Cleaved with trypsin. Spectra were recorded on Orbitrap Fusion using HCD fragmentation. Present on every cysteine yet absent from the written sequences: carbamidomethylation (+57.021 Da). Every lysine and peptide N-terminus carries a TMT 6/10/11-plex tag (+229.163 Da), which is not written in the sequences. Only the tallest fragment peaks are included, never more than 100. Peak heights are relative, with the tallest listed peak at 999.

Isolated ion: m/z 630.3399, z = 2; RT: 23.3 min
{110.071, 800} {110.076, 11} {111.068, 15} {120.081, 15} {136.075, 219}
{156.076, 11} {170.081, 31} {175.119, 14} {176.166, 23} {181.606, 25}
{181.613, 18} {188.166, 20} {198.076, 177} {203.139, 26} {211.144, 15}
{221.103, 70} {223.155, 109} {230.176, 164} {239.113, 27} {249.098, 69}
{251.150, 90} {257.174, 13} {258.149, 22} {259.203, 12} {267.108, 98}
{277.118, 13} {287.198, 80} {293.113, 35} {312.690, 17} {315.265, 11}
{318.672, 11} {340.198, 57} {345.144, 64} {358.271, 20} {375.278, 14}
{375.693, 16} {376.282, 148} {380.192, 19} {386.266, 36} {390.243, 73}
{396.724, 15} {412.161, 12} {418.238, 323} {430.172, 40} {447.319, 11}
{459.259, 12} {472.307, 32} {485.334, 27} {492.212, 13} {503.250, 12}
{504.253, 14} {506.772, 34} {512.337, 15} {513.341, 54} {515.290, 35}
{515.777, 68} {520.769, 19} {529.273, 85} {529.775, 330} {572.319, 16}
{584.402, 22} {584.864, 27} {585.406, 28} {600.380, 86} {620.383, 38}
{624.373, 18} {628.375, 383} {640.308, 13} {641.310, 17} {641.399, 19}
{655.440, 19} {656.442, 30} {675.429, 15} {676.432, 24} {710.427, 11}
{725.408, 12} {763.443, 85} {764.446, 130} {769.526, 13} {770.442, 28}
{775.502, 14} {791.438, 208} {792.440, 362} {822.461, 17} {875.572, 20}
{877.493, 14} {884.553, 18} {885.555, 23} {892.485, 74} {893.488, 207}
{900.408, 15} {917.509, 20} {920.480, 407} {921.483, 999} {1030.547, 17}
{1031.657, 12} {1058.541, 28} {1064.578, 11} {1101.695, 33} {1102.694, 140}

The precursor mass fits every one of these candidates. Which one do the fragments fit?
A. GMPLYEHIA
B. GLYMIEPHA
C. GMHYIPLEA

A, i.e. GMPLYEHIA. b and y ions that find a matching peak: 8 for A, 0 for B and 1 for C.

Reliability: 95%
Fragment annotation: 203.139 y2 | 340.198 y3 | 287.198 b1 | 418.238 b2 | 515.290 b3 | 628.375 b4 | 791.438 b5 | 920.480 b6 | 529.273 b7^2+ | 259.203 a1 | 390.243 a2 | 600.380 a4 | 763.443 a5 | 892.485 a6 | 380.192 int. EHI | 412.161 int. YEH-H2O | 430.172 int. YEH | 503.250 int. PLYE | 110.071 imm H | 136.075 imm Y